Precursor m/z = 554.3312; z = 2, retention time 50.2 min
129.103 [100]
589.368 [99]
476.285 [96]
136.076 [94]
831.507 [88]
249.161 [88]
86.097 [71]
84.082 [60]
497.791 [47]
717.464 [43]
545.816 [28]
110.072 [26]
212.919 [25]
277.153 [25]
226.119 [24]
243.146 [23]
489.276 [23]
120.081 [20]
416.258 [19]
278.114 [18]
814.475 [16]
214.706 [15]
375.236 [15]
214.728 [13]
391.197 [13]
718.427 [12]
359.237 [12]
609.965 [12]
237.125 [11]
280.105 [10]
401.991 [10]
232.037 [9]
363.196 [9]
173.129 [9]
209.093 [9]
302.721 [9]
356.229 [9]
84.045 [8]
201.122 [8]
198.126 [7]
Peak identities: 589.37 [y5], 476.29 [y4], 136.08 [imm. Y], 831.51 [y7], 249.16 [a2], 86.10 [imm. L/I], 84.08 [imm. K-NH3], 497.79 [y8^2+], 717.46 [y6], 545.82 [precursor-NH3^2+], 277.15 [b2], 243.15 [NK internal], 489.28 [y8-NH3^2+], 416.26 [y7^2+], 278.11 [YN internal], 814.48 [y7-NH3], 375.24 [y3], 391.20 [b3], 359.24 [y6^2+], 356.23 [NKI internal]
Best candidate: LYNKITSRL [0.99]
Calculated mass: 1106.6448 Da; Precursor error: +2.8 ppm; Organism: Homo sapiens; Observed mass: 1106.648 Da; Residues whose order the peaks leave open: S7-L9

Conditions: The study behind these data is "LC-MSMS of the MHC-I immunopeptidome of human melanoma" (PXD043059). The material is from Homo sapiens. Sample details: extract: MHC class I immunoprecipitated peptides. Sample preparation did not include digestion with a protease. Acquisition instrument: orbitrap.